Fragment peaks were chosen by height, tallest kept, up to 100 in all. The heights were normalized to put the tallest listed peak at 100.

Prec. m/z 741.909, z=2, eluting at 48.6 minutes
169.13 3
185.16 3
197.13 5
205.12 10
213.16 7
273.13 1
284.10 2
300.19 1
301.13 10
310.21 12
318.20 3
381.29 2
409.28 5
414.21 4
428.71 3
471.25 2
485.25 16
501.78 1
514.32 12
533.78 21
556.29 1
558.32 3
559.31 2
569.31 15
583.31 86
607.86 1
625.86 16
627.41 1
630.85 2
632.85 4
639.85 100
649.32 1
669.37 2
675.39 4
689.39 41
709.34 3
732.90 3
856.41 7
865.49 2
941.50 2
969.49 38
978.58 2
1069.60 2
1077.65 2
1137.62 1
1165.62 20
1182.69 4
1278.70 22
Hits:
1) YHLSAHFLPVLVS (0.99)
Formula: C72H107N17O17 | Calculated mass: 1481.8031 Da | Explained intensity: 88% | Bonds covered: 9 of 12 | Neutral mass: 1481.803 Da | Stretches of unproven order: Y1-H2, S4-H6
Ion assignments:
internal PV-CO: 169.13
internal VL-CO: 185.16
internal PV: 197.13
y2: 205.12
internal VL: 213.16
a2: 273.13
y3-H2O: 300.19
b2: 301.13
internal LPV: 310.21
y3: 318.20
internal PVLV: 409.28
b3: 414.21
b7++: 428.71
b8++: 485.25
y5: 514.32
b9++: 533.78
b10++: 583.31
y6: 627.41
b11-H2O++: 630.85
b11++: 639.85
b12++: 689.39
b6: 709.34
parent-H2O++: 732.90
b7: 856.41
a8: 941.50
b8: 969.49
y10: 1069.60
a10: 1137.62
b10: 1165.62
y11: 1182.69
b11: 1278.70

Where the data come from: Experimental condition: run type: standard. Fragmentation mode: HCD. Material: synthetic peptides.